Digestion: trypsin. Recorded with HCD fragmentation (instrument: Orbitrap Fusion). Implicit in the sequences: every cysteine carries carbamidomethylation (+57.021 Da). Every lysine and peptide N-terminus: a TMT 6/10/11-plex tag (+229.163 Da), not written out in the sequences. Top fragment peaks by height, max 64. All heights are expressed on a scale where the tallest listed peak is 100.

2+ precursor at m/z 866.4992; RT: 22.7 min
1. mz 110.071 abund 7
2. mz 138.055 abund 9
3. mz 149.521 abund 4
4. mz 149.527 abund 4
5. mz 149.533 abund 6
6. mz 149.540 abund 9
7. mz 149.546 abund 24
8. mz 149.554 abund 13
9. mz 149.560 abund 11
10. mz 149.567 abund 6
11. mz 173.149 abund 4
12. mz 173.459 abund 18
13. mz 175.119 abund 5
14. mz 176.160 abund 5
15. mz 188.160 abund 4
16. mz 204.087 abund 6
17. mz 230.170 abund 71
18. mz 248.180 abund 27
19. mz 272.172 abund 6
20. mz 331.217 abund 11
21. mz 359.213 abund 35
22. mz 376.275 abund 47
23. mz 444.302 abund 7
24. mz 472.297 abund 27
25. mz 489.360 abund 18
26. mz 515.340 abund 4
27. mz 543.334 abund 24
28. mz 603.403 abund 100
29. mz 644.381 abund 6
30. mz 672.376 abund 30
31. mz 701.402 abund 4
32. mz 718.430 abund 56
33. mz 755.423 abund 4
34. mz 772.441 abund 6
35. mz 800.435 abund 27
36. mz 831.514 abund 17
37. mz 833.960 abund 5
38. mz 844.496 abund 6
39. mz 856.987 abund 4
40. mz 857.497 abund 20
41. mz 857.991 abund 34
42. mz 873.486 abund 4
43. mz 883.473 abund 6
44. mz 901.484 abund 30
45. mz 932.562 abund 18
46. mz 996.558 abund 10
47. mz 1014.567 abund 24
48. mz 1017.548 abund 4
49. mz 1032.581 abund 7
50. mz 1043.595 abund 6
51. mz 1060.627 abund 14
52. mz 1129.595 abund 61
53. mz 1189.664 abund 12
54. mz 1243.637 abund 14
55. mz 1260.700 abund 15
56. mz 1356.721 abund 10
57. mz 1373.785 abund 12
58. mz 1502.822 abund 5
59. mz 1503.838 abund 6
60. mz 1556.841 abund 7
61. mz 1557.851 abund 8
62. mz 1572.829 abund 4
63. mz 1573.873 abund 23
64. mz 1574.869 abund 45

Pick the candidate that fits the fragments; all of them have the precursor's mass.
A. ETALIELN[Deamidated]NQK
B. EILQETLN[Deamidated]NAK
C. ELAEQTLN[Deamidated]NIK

The answer is C. Per candidate, the matched b and y ions number 5 for A, 6 for B and 20 for C.

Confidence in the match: confident, 99%
Marked peaks: {"230.170": "whole tag", "331.217": "a1", "359.213": "b1", "376.275": "y1", "444.302": "a2", "472.297": "b2", "489.360": "y2", "515.340": "a3", "543.334": "b3", "603.403": "y3", "644.381": "a4", "672.376": "b4", "701.402": "y4-NH3", "718.430": "y4", "772.441": "a5", "800.435": "b5", "831.514": "y5", "857.497": "p-H2O++", "857.991": "p-NH3++", "873.486": "a6", "883.473": "b6-H2O", "901.484": "b6", "932.562": "y6", "996.558": "b7-H2O", "1014.567": "b7", "1043.595": "y7-NH3", "1060.627": "y7", "1129.595": "b8", "1189.664": "y8", "1243.637": "b9", "1260.700": "y9", "1356.721": "b10", "1373.785": "y10"}